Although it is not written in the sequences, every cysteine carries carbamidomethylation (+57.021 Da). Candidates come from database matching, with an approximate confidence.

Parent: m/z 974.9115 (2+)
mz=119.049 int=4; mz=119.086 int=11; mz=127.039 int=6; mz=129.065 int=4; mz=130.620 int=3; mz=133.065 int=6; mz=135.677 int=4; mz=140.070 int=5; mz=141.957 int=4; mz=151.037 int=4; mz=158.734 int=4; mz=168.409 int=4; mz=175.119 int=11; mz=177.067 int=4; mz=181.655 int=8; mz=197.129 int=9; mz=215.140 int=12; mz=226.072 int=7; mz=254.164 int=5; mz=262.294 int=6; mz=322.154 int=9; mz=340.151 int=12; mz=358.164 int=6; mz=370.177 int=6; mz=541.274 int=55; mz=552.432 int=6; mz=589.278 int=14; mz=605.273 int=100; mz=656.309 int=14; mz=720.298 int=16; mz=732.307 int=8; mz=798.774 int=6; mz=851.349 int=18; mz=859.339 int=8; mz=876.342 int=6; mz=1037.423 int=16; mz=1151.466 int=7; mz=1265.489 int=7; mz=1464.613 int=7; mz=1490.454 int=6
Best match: EIDAGPTNNWMDPGEM[Oxidation]R
Confidence in the match: 0.99
Formula: C80H121N23O30S2 | Monoisotopic mass: 1947.8091 Da | Error: -0.3 ppm | Matched intensity: 63% | From protein: Phosphoenolpyruvate carboxykinase [GTP] (pckG, P9WIH3) | Position in protein: 93-109 | Measured neutral mass: 1947.808 Da
Ions assigned:
129.065  int AG
175.119  y1
215.140  a2
322.154  y2
340.151  b3-18
358.164  b3
541.274  y5-64
605.273  y5
720.298  y6
732.307  y12^2+
851.349  y7
1037.423  y8
1151.466  y9
1265.489  y10

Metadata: Species of origin: Mycobacterium tuberculosis H37Rv. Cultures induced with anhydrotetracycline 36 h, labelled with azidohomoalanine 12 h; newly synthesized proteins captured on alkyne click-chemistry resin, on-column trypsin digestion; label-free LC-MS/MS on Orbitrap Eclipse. The peptides result from digestion with trypsin. The instrument was Orbitrap Eclipse.